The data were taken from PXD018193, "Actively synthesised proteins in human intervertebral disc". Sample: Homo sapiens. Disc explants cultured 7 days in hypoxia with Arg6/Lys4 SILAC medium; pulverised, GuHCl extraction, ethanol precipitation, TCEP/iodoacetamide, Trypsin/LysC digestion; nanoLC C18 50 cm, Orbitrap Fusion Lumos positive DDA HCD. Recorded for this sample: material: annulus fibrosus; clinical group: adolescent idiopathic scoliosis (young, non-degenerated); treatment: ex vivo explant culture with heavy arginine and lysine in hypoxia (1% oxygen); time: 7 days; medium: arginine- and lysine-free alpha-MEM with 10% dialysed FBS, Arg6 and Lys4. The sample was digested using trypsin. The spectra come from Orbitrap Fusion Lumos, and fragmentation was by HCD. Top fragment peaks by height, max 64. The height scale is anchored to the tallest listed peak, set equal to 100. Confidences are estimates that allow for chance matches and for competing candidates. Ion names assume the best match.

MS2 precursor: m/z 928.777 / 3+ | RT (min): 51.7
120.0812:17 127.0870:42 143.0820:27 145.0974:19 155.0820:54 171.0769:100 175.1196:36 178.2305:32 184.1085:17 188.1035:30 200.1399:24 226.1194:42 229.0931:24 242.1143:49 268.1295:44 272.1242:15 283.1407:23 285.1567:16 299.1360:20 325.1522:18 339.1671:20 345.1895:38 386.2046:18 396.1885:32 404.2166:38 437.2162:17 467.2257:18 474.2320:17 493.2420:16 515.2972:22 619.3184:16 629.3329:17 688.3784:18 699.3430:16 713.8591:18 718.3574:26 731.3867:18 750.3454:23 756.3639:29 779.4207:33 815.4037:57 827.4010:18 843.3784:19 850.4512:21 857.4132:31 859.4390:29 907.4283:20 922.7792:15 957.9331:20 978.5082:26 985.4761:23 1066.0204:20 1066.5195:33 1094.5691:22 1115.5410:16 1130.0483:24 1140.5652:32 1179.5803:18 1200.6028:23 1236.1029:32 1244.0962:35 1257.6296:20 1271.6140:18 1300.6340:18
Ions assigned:
* 175.1196 = y1 +R
* 699.3430 = y7
* 756.3639 = y8 +G
* 827.4010 = y9 +A
* 1094.5691 = y12 +PGL
* 1115.5410 = y24(2+)
* 1179.5803 = y26(2+) +GA
* 1271.6140 = y28(2+) +PS
* 1140.5652 = b25(2+)
* 815.4037 = y18-NH3(2+)
* 922.7792 = precursor-H2O(3+)
Proposed sequence: [Carbamidomethyl]-QGPSGASGERGPP[Oxidation]GPMGPPGLAGPPGESGR
Conf.: very low, 25%
Precursor neutral mass: 2783.309 Da